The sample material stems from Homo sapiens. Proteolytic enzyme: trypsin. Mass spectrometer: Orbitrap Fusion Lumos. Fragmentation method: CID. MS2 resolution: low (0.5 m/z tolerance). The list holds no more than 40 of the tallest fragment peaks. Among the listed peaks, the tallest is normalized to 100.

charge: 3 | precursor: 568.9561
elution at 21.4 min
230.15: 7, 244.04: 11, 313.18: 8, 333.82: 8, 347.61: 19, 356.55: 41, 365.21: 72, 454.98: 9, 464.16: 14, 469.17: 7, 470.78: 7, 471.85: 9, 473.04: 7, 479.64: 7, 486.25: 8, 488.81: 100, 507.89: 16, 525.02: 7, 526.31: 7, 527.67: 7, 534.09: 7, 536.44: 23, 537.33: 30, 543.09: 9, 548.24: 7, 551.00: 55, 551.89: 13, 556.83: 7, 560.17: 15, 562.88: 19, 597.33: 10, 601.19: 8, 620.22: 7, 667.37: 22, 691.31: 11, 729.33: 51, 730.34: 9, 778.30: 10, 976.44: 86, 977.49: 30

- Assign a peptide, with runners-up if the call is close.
  1. GADQK(tmt)PTSADC(cam)AVR (0.99)

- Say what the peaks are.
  {"y5": 620.22, "y6": 691.31, "y7": 778.30, "y9": 976.44, "y9²⁺": 488.81, "y10²⁺": 667.37, "y12³⁺": 526.31, "b3": 244.04, "b5": 729.33, "b5²⁺": 365.21, "b7²⁺": 464.16, "b8²⁺": 507.89, "b9²⁺": 543.09, "b10²⁺": 601.19, "y9-H2O²⁺": 479.64, "precursor-H2O³⁺": 562.88, "b5 isotope": 730.34, "y9 isotope": 977.49}

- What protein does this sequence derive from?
  SURP and G-patch domain-containing protein 2 (SUGP2, Q8IX01), residues 646 to 659.

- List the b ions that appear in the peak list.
  b3, b5, b7, b8, b9 and b10.

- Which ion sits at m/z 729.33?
  Ion: b5. m/z: 729.33. Corresponds to the first 5 residues (GADQK), charge 1+.

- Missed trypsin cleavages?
  There are none.